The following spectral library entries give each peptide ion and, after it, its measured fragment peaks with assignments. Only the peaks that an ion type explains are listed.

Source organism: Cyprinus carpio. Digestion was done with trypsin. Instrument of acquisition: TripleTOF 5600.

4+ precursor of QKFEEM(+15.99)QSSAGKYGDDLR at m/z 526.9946
<peaks>
288.20   100 [y2]
738.34   89 [y6]
575.28   62 [y5]
584.78   21 [y11++]
541.27   18 [y10++]
403.23   16 [y3]
640.30   16 [y12-NH3++]
645.29   14 [b5-NH3]
240.13   11 [b2-NH3]
497.75   9 [y9++]
923.47   9 [y8]
387.21   9 [b3-NH3]
462.23   8 [y8++]
809.34   8 [b6]
994.49   7 [y9]
1296.61   7 [y12]
791.34   7 [b6-H2O]
239.15   7 [b2-H2O]
516.25   6 [b4-NH3]
866.43   6 [y7]
136.08   6 [imm Y]
271.18   6 [y2-NH3]
396.18   5 [b6-H2O++]
644.31   5 [b5-H2O]
518.25   5 [y4]
175.12   5 [y1]
120.08   5 [imm F]
277.09   4 [EM(+15.99) internal]
639.80   4 [y12-H2O++]
276.10   4 [M(+15.99)Q internal]
662.32   4 [b5]
406.21   3 [GKYG internal]
420.22   3 [AGKY internal]
257.16   3 [b2]
792.33   3 [b6-NH3]
900.39   2 [b16-H2O++]
1081.55   1 [y10]
</peaks>
Certainty: 0.99

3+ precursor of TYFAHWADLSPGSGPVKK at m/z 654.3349
<peaks>
769.46   100 [y8]
237.12   44 [a2]
992.43   40 [b8]
385.23   38 [y8++]
672.40   36 [y7]
265.12   15 [b2]
1105.51   15 [b9]
856.49   14 [y9]
510.21   13 [HWAD internal]
806.36   12 [b6]
615.39   11 [y6]
528.35   10 [y5]
848.96   10 [y16++]
877.39   10 [b7]
1174.53   10 [b10-H2O]
620.28   9 [b5]
495.26   8 [PGSGPV internal]
356.17   8 [FAH internal]
592.29   7 [a5]
1961.01   7 [p]
147.11   7 [y1]
471.33   6 [y4]
275.21   6 [y2]
324.15   5 [HW internal]
542.25   5 [FAHW internal]
1155.63   5 [y12]
969.56   5 [y10]
110.07   5 [imm H]
155.08   4 [PG internal]
751.44   4 [y8-H2O]
1084.62   4 [y11]
209.11   3 [AH internal]
838.49   3 [y9-H2O]
428.76   3 [y9++]
412.19   3 [b3]
120.08   2 [imm F]
130.09   2 [y1-NH3]
1323.71   2 [y13-H2O]
</peaks>
Certainty: 0.99

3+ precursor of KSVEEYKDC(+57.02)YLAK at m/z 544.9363
<peaks>
752.86   100 [y12++]
129.10   94 [y1-H2O]
769.36   93 [y6]
539.26   72 [p-NH3+++]
530.76   46 [y8++]
897.45   46 [y7]
654.33   42 [y5]
218.15   40 [y2]
136.07   33 [imm Y]
331.24   33 [y3]
709.34   27 [y11++]
556.26   26 [b5-NH3]
847.42   26 [b7-NH3]
259.09   20 [EE internal]
744.34   20 [y12-NH3++]
1060.52   20 [y8]
130.08   19 [y1-NH3]
444.24   19 [b4]
147.11   13 [y1]
</peaks>
Certainty: 0.99